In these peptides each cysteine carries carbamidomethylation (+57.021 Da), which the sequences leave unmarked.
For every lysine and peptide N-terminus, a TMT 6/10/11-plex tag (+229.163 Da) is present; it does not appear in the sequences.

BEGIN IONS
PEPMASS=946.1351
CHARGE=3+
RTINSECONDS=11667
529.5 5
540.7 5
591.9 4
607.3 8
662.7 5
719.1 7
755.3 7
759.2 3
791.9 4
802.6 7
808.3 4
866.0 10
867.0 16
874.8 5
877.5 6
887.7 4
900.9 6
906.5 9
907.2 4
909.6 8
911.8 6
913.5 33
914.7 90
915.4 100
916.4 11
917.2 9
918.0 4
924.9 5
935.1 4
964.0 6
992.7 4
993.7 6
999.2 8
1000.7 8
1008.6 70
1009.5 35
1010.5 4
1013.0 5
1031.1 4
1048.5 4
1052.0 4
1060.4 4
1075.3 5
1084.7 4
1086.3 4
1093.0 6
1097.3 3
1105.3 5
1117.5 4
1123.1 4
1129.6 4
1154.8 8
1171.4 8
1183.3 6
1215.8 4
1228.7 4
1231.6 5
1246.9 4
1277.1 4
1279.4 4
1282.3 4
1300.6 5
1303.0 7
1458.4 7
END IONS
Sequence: WLPEGPVPQS[Phospho]PPASMYGSTGSLIR
Estimated confidence: moderate, 65%
Alternative assignments: WLPEGPVPQSPPASMYGSTGS[Phospho]LIR - very low, 10%; WLPEGPVPQSPPASMYGS[Phospho]TGSLIR - very low, 5%; WLPEGPVPQSPPAS[Phospho]MYGSTGSLIR - very low, 5%
Too few site-determining ions to place the modification firmly.
Protein: PH and SEC7 domain-containing protein 1 (Psd, Q5DTT2); Species: Mus musculus; Measured neutral mass: 2835.383 Da
Ions assigned for the leading candidate: y11 = 1171.4, y17^2+ = 914.7, y19^2+ = 1013.0, b4 = 755.3, b7 = 1008.6, y17-H3PO4^2+ = 866.0, y19-H3PO4^2+ = 964.0, precursor-H3PO4^3+ = 913.5, b7 13C = 1009.5

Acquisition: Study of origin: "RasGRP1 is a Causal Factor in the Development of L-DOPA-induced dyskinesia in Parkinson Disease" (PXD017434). Origin (species): Mus musculus. The study asks how striatal RasGRP1 contributes to L-DOPA-induced dyskinesia in a 6-hydroxydopamine lesioned mouse model of Parkinson disease. Striatum from wild type and RasGRP1 knockout mice treated with L-DOPA was analysed by TMT-labelled phosphoproteomics, with both genotypes multiplexed in each plex. Proteolytic enzyme: trypsin. Setup: Orbitrap Fusion, CID. Fragment masses are of low resolution, good to about 0.5 m/z.